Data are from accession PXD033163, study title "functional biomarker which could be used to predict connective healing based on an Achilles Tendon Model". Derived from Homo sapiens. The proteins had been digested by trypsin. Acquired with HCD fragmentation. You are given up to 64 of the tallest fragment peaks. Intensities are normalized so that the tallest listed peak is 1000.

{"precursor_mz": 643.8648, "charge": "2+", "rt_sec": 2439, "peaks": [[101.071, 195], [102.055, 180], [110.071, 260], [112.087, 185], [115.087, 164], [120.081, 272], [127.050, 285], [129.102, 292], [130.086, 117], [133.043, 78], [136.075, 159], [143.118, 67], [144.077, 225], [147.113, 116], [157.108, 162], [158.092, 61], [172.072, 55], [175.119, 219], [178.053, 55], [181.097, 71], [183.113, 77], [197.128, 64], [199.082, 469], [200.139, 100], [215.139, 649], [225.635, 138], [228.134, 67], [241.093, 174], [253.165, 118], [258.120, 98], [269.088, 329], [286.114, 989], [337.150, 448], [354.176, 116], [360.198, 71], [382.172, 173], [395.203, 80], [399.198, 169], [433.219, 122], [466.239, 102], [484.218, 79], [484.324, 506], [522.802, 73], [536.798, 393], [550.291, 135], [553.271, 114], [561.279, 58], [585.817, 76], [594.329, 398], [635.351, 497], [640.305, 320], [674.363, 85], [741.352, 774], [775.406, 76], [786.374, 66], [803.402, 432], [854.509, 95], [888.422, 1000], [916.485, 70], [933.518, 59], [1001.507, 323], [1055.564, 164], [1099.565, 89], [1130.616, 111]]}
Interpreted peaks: 215.139: y2, 484.324: y4, 854.509: y7, 1130.616: y9, 433.219: b3, 561.279: b4, 674.363: b5, 803.402: b6, 916.485: b7, 536.798: b8(2+), 197.128: y2-18, 786.374: b6-17, 1055.564: b8-17, 775.406: a6, 635.351: precursor-17(2+), 101.071: immonium Q, 102.055: immonium E, 112.087: immonium R-17, 120.081: immonium F
Ranking: {"RFEQLELRPV": "near certain, 99%"}
Modifications: none
Elemental formula: C58H95N17O16
Monoisotopic mass: 1285.7143 Da
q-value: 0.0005